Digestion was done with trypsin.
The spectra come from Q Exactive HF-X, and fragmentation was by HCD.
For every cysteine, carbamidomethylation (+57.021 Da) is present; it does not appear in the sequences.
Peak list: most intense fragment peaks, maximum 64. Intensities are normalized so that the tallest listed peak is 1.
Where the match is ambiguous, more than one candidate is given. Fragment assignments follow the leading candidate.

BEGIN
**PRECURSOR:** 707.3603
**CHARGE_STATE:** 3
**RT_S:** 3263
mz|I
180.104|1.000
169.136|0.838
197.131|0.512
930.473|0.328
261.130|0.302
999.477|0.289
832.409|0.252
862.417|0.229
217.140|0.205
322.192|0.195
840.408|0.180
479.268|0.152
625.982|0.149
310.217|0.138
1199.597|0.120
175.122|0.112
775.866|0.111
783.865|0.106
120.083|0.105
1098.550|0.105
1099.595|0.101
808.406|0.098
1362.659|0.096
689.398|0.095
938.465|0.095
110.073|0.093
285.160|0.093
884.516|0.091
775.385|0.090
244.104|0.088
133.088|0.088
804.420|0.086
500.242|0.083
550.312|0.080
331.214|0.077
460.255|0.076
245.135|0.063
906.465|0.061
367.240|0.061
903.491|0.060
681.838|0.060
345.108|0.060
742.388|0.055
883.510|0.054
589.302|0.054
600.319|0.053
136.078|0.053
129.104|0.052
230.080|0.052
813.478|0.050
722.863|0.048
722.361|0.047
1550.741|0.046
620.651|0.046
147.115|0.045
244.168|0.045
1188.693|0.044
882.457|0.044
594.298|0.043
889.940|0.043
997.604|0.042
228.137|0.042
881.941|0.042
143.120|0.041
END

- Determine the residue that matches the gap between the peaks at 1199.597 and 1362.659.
  Between the peaks lies a gap of 163.062, matching tyrosine (Y), for which the residue mass is 163.063.

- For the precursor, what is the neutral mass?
  That works out to 2119.059 Da: (m/z − 1.00728) × 3.

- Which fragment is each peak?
  197.131 = b2-CH4SO+ | 930.473 = y16++ | 261.130 = b2+ | 999.477 = y8+ | 832.409 = y14++ | 862.417 = y7+ | 310.217 = int PVL | 1199.597 = y10+ | 175.122 = y1+ | 775.866 = y13++ | 1098.550 = y9+ | 1362.659 = y11+ | 110.073 = immonium H | 775.385 = y6+ | 500.242 = y8++ | 331.214 = y3+ | 460.255 = y4+ | 367.240 = int PVLG | 681.838 = y11++ | 589.302 = y5+ | 136.078 = immonium Y | 1550.741 = y13+ | 620.651 = y16+++ | 881.941 = y15++

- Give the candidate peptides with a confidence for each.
  LM[Oxidation]PVLGMYTVHSWEEGVR
Assignment confidence: 0.98